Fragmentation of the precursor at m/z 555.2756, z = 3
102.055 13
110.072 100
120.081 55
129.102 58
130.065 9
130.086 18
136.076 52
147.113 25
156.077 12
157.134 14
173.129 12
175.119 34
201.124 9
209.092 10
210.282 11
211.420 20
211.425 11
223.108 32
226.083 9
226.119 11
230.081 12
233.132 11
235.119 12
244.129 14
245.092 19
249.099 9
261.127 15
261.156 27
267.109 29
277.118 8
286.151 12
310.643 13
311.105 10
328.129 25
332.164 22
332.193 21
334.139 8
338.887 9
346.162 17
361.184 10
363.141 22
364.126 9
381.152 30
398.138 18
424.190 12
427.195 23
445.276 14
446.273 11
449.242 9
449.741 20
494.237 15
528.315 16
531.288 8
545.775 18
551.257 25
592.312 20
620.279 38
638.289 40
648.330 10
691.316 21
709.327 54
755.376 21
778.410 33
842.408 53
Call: HENLGSALSYM[Oxidation]LANK
Assignment confidence: 0.99
Monoisotopic mass: 1662.8036 Da
Precursor error: +0.8 ppm
Intensity explained: 68%
Cleavages seen: 13 of 14
Source protein: Serine acetyltransferase (cysE, P0A9D6)
Protein's organism: Escherichia coli
Precursor neutral mass: 1662.805 Da
Order taken from the database: H1-E2
Fragment ions:
mz,ion
147.113,y(1) +K
261.156,y(2) +N
332.193,y(3) +A
445.276,y(4) +L
592.312,y(5) +M[Oxidation]
755.376,y(6) +Y
842.408,y(7) +S
267.109,b(2) +HE
381.152,b(3) +N
494.237,b(4) +L
551.257,b(5) +G
638.289,b(6) +S
709.327,b(7) +A
129.102,y(1)-H2O
130.086,y(1)-NH3
244.129,y(2)-NH3
528.315,y(5)-CH4SO
778.410,y(7)-CH4SO
249.099,b(2)-H2O
363.141,b(3)-H2O
364.126,b(3)-NH3
620.279,b(6)-H2O
310.643,b(6)-H2O++
691.316,b(7)-H2O
346.162,b(7)-H2O++
173.129,internal LS-CO
201.124,internal LS
233.132,internal M[Oxidation]L-CO
261.127,internal M[Oxidation]L
311.105,internal YM[Oxidation]
332.164,internal M[Oxidation]LA
398.138,internal SYM[Oxidation]
424.190,internal YM[Oxidation]L
102.055,imm E
110.072,imm H
136.076,imm Y

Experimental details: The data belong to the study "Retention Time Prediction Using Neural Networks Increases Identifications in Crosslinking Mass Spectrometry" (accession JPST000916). Origin (species): Escherichia coli. The sample: strain: K-12 BW25113; material: cell lysate (soluble high molecular weight proteome); treatment: crosslinked with disuccinimidyl suberate; extract: SEC fractions pooled, SCX and hSAX fractionation; fraction: SCX 18, hSAX 10. The digestion used trypsin. Analysis was carried out on Q Exactive.